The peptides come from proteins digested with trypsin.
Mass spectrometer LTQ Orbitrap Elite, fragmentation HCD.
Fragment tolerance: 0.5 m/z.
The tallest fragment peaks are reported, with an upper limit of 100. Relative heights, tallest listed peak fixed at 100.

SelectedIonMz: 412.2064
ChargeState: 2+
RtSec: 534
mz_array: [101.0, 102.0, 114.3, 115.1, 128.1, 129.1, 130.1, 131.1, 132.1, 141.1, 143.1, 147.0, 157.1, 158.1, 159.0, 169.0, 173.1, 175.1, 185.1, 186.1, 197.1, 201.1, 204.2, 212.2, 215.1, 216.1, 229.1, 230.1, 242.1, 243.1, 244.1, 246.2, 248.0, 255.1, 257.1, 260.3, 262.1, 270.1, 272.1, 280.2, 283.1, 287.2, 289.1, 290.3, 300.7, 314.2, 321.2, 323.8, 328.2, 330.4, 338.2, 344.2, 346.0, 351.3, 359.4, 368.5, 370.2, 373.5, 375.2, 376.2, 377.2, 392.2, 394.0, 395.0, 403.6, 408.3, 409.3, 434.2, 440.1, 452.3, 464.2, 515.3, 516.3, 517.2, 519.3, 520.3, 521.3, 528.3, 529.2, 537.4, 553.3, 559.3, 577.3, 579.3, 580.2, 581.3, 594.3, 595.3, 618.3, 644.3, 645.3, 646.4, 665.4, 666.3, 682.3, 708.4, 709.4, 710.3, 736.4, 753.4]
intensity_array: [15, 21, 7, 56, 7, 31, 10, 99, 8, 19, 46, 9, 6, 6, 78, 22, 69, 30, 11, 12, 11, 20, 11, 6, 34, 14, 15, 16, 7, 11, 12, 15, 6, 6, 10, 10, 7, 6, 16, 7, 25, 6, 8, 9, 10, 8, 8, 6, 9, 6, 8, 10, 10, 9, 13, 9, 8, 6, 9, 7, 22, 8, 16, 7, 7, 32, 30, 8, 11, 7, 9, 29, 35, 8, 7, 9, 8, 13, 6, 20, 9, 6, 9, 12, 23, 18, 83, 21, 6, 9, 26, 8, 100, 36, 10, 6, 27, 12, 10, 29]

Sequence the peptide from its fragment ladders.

A neutral mass of 822.398 Da follows from the precursor at m/z 412.2064 with charge 2+.

y ladder (C-terminus first), start = water + proton (19.018):
y1 175.1: +156.1 = R
y2 338.2: +163.1 = Y
y3 409.3: +71.1 = A
y4 537.4: +128.1 = K/Q
y5 594.3: +56.9 = G
y6 665.4: +71.1 = A
y7 736.4: +71.0 = A
Intact peptide (MH+) less the final y ion: 87.0 = S

b ladder as read from the N-terminus, with a proton (1.007) as the base:
b2 159.0: +158.0 = a gap that could be A + S, or G + T
b3 230.1: +71.1 = A
b4 287.2: +57.1 = G

Match = SAAGQAYR, mass (calc.) = 822.398 Da. These steps cannot tell K from Q.

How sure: 99%
Peak annotations:
665.4 → y6+
131.1 → a2+
594.3 → y5+
159.0 → b2+
666.3 → y6+ iso1
175.1 → y1+
409.3 → y3+
595.3 → y5+ iso1
537.4 → y4+
141.1 → b2-H2O+
230.1 → b3+
736.4 → y7+
520.3 → y4-NH3+
338.2 → y2+
321.2 → y2-NH3+
392.2 → y3-NH3+
519.3 → y4-H2O+
157.1 → y1-H2O+
287.2 → b4+
212.2 → b3-H2O+